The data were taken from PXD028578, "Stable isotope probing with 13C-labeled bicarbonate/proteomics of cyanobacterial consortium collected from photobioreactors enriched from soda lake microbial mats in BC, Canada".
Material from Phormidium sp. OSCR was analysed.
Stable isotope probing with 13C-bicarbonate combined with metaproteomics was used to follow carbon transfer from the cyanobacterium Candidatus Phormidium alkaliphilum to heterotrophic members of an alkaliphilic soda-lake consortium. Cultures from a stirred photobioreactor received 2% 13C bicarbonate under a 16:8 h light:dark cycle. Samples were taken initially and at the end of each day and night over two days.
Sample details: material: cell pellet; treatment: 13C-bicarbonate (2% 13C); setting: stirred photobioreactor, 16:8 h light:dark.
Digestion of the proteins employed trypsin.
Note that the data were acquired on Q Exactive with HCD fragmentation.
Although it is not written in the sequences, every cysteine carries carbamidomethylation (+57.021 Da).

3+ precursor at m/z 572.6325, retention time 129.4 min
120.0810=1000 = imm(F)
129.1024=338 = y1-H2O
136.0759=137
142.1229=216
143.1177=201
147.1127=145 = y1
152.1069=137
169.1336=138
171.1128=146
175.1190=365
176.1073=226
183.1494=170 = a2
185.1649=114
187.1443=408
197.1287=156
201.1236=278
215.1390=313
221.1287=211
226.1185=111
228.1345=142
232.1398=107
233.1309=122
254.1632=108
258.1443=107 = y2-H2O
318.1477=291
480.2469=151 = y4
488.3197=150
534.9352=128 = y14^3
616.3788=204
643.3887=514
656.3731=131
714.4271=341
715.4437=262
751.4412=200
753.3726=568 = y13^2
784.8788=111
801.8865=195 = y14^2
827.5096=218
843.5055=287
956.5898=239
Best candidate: IPPRPDLGNFEGFEK (prob. 0.90)
Formula: C79H118N20O23
Bond coverage: 4 of 14
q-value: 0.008
Order taken from the database: P3-E11, G12-E14
Likely co-fragmented peptide: GIM(ox)LAGGGALLR (2+, m/z 572.83): b2 171.11, y1 175.12, b3 318.15, y7 643.39, y8 714.43, y9 827.51